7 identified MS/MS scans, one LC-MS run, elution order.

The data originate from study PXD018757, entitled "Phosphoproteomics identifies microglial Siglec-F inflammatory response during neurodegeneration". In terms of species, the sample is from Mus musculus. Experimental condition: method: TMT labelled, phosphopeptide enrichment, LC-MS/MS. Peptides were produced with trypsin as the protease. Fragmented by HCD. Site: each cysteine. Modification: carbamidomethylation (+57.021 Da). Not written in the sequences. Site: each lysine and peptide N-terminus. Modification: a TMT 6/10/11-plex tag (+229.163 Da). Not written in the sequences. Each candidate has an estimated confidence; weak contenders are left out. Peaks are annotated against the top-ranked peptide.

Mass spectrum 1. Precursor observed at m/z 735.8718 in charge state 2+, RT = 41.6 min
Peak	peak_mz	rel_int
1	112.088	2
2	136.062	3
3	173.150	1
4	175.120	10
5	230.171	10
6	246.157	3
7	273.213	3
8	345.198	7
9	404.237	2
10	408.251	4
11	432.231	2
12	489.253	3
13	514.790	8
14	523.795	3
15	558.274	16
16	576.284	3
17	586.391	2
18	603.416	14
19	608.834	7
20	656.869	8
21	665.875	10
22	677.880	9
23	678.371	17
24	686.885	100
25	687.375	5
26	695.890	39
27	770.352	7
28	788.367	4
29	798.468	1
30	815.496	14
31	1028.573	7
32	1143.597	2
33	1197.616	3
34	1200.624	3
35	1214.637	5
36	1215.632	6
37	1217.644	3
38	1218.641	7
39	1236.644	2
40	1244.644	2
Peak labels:
m/z 112.088: imm. R-NH3
m/z 175.120: y1+
m/z 230.171: intact tag
m/z 246.157: y2+
m/z 345.198: b1+
m/z 404.237: a2+
m/z 408.251: y5++
m/z 432.231: b2+
m/z 489.253: b3+
m/z 514.790: y8-H3PO4++
m/z 558.274: b4-H3PO4+
m/z 586.391: y3-NH3+
m/z 603.416: y3+
m/z 686.885: precursor-H3PO4++
m/z 770.352: b6-H3PO4+
m/z 798.468: y5-NH3+
m/z 815.496: y5+
m/z 1028.573: y8-H3PO4+
Best candidate: DSGS[+79.9663]PDKAR
Est. probability: 0.99
Alternatives: none
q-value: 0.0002
Order taken from the database: P5-D6

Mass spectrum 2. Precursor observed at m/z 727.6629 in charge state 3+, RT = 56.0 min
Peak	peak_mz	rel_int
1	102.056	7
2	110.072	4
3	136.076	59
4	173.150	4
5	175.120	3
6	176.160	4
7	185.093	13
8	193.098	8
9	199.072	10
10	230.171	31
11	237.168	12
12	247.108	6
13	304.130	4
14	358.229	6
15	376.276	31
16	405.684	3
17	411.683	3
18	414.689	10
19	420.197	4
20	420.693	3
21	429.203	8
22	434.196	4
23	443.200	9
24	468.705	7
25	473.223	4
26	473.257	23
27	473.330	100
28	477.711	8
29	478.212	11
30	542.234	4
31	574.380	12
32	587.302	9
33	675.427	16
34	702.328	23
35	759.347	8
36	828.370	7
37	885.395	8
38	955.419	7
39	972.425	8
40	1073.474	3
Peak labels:
m/z 102.056: imm. E
m/z 136.076: imm. Y
m/z 230.171: intact tag
m/z 237.168: y2++
m/z 358.229: b2+
m/z 376.276: y1+
m/z 473.257: b3+
m/z 473.330: y2+
m/z 574.380: y3+
m/z 587.302: b4+
m/z 675.427: y4+
m/z 702.328: b5+
m/z 759.347: b6+
m/z 828.370: b7-H3PO4+
m/z 885.395: b8-H3PO4+
m/z 972.425: b9-H3PO4+
Best candidate: GADNDGS[+79.9663]GSESGYTTPK
Est. probability: 0.98
Alternatives: none
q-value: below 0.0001
Order taken from the database: G1-A2, S7-Y13

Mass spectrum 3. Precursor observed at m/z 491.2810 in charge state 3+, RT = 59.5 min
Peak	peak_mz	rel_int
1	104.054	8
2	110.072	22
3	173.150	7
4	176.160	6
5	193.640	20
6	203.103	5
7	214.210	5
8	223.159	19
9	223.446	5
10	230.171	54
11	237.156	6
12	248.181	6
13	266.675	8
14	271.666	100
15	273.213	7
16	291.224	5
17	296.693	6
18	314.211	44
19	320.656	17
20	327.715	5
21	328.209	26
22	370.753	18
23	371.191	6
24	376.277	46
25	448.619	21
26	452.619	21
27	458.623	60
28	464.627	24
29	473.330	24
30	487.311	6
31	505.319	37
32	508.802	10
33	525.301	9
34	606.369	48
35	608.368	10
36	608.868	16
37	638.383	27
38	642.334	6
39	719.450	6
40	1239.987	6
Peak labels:
m/z 193.640: b1++
m/z 230.171: intact tag
m/z 237.156: b2++
m/z 271.666: b3-H3PO4++
m/z 320.656: b3++
m/z 328.209: b4-H3PO4++
m/z 376.277: y1+
m/z 458.623: precursor-H3PO4+++
m/z 487.311: y2-H2O+
m/z 505.319: y2+
m/z 606.369: y3+
m/z 719.450: y4+
Best candidate: RSS[+79.9663]LLTEK
Est. probability: 0.95
Alternatives: RS[+79.9663]SLLTEK 0.05
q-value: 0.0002
Order taken from the database: none

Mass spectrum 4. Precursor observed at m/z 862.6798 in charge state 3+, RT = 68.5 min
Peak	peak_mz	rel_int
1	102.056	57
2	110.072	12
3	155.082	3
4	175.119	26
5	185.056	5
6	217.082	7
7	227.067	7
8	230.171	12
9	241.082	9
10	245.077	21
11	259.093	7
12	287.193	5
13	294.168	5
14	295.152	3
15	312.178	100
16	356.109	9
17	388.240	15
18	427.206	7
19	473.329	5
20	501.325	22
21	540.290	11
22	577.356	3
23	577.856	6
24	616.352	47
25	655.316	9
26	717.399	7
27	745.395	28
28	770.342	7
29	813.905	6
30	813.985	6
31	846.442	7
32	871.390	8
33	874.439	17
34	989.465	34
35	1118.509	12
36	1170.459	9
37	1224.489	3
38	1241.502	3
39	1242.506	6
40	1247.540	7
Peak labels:
m/z 102.056: imm. E
m/z 110.072: imm. H
m/z 175.119: y1+
m/z 217.082: internal-DT
m/z 227.067: internal-DE-H2O
m/z 230.171: intact tag
m/z 241.082: internal-EE-H2O
m/z 245.077: internal-DE
m/z 259.093: internal-EE
m/z 287.193: b1+
m/z 294.168: y2-H2O+
m/z 295.152: y2-NH3+
m/z 312.178: y2+
m/z 388.240: b2+
m/z 427.206: y3+
m/z 473.329: a3+
m/z 501.325: b3+
m/z 540.290: y4+
m/z 616.352: b4+
m/z 655.316: y5+
m/z 717.399: a5+
m/z 745.395: b5+
m/z 770.342: y6+
m/z 846.442: a6+
m/z 871.390: y7+
m/z 874.439: b6+
m/z 989.465: b7+
m/z 1118.509: b8+
m/z 1170.459: y10-H3PO4+
m/z 1241.502: y11-H3PO4+
m/z 1247.540: b9+
Best candidate: GTLDEEDEEADS[+79.9663]DTDDIDHR
Est. probability: 0.95
Alternatives: none
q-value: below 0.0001
Order taken from the database: A10-D13

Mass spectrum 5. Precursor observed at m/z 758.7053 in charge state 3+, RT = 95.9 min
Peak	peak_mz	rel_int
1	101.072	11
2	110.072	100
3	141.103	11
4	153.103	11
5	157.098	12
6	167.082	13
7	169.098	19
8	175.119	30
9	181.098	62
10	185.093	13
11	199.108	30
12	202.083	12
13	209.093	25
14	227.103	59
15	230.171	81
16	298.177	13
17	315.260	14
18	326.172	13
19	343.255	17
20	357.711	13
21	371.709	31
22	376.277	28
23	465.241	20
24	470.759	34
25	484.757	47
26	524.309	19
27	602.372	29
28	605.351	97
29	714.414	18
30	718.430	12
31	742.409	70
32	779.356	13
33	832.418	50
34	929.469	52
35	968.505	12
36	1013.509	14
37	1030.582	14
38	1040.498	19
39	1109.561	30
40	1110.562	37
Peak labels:
m/z 110.072: imm. H
m/z 175.119: y1+
m/z 199.108: internal-PE-CO
m/z 209.093: internal-PE-H2O
m/z 227.103: internal-PE
m/z 230.171: intact tag
m/z 315.260: a1+
m/z 326.172: internal-PEV
m/z 343.255: b1+
m/z 371.709: b4++
m/z 465.241: y9++
m/z 484.757: b6++
m/z 605.351: b3+
m/z 714.414: a4+
m/z 742.409: b4+
m/z 832.418: y8+
m/z 929.469: y9+
m/z 968.505: b6+
m/z 1109.561: y11-H3PO4+
m/z 1110.562: y11-H3PO4+ 13C
Best candidate: LFDHPEVPT[+79.9663]PPESASVSR
Est. probability: 0.90
Alternatives: none
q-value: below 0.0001
Order taken from the database: F2-D3, P5-E6, V7-T9, P11-S17

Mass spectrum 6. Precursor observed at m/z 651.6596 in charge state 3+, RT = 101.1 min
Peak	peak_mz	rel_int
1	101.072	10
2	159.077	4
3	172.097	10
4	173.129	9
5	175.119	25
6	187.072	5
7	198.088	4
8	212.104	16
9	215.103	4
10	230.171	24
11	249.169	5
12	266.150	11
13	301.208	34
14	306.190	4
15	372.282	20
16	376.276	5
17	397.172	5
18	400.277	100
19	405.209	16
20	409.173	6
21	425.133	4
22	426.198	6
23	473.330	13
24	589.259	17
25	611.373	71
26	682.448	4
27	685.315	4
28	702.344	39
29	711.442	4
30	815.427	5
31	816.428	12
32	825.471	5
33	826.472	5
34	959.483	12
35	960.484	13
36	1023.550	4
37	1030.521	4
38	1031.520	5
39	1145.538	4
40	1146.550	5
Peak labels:
m/z 159.077: internal-DA-CO
m/z 175.119: y1+
m/z 187.072: internal-DA
m/z 212.104: internal-PN
m/z 215.103: internal-VD
m/z 230.171: intact tag
m/z 301.208: b1+
m/z 372.282: a2+
m/z 400.277: b2+
m/z 405.209: y3+
m/z 426.198: internal-PNVD
m/z 589.259: y5-H3PO4+
m/z 611.373: b4+
m/z 702.344: y6-H3PO4+
m/z 815.427: y7-H3PO4+
m/z 825.471: b6+
m/z 959.483: y9-H3PO4+
m/z 960.484: y9-H3PO4+ 13C
m/z 1030.521: y10-H3PO4+
m/z 1031.520: y10-H3PO4+ 13C
m/z 1145.538: y11-H3PO4+
m/z 1146.550: y11-H3PO4+ 13C
Best candidate: AVPNVDAGSIIS[+79.9663]DTER
Est. probability: 0.98
Alternatives: none
Order taken from the database: P3-N4, V5-D6, A7-D13, T14-E15

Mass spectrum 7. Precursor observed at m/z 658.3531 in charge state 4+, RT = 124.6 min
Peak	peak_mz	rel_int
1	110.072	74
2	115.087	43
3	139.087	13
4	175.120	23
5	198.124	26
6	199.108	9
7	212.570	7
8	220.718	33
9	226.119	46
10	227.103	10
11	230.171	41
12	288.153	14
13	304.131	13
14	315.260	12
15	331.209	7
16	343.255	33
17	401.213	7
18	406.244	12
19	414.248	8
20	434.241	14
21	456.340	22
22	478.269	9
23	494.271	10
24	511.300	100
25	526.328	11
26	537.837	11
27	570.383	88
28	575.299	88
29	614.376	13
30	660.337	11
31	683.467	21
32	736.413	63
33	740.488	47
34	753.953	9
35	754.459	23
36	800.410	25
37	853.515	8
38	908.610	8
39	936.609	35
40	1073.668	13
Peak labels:
m/z 110.072: imm. H
m/z 175.120: y1+
m/z 198.124: internal-PQ-CO
m/z 199.108: internal-PE-CO
m/z 226.119: internal-PQ
m/z 227.103: internal-PE
m/z 230.171: intact tag
m/z 288.153: y5++
m/z 315.260: a1+
m/z 331.209: y3+
m/z 343.255: b1+
m/z 414.248: y4-CH4SO+
m/z 456.340: b2+
m/z 511.300: y5-CH4SO+
m/z 570.383: b3+
m/z 575.299: y5+
m/z 614.376: b10++
m/z 683.467: b4+
m/z 736.413: y7-CH4SO+
m/z 740.488: b5+
m/z 753.953: b13-H3PO4++
m/z 800.410: y7+
m/z 908.610: a7+
m/z 936.609: b7+
m/z 1073.668: b8+
Best candidate: IINLGPVHPGPLS[+79.9663]PEPQPM[+15.9949]GVR
Est. probability: 0.99
Alternatives: none
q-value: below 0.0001
Order taken from the database: P6-V7, P9-G10, P11-E15, P16-Q17, P18-M19, G20-V21